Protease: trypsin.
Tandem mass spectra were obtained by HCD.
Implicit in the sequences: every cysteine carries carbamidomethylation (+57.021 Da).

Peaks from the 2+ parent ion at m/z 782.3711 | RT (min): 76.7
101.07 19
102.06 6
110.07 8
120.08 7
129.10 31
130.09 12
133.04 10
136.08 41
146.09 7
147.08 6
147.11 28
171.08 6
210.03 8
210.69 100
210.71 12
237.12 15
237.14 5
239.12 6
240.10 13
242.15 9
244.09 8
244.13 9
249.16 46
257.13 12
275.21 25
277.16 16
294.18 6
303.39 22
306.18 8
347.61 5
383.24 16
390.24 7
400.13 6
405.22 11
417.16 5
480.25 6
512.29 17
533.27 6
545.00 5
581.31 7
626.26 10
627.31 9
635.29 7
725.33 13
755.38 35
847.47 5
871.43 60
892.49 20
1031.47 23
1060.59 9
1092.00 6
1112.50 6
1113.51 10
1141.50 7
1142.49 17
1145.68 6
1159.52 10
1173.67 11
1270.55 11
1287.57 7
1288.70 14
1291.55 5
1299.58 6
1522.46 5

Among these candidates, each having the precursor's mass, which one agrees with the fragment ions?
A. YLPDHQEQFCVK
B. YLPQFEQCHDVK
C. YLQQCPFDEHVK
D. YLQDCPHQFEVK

C (YLQQCPFDEHVK). Matched b and y fragment ions: 3 for A, 3 for B, 10 for C and 5 for D.

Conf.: 99%
Annotated peaks: 101.07 -> imm Q | 102.06 -> imm E | 110.07 -> imm H | 120.08 -> imm F | 129.10 -> y(1)-H2O | 130.09 -> y(1)-NH3 | 133.04 -> imm C(cam) | 136.08 -> imm Y | 147.11 -> y(1) | 249.16 -> a(2) | 277.16 -> b(2) | 383.24 -> y(3) | 405.22 -> b(3) | 417.16 -> internal QQC | 512.29 -> y(4) | 533.27 -> b(4) | 626.26 -> internal PFDEH | 627.31 -> y(5) | 635.29 -> y(10)-H2O 2+ | 725.33 -> internal PFDEHV | 871.43 -> y(7) | 1031.47 -> y(8) | 1142.49 -> y(9)-NH3 | 1159.52 -> y(9) | 1270.55 -> y(10)-NH3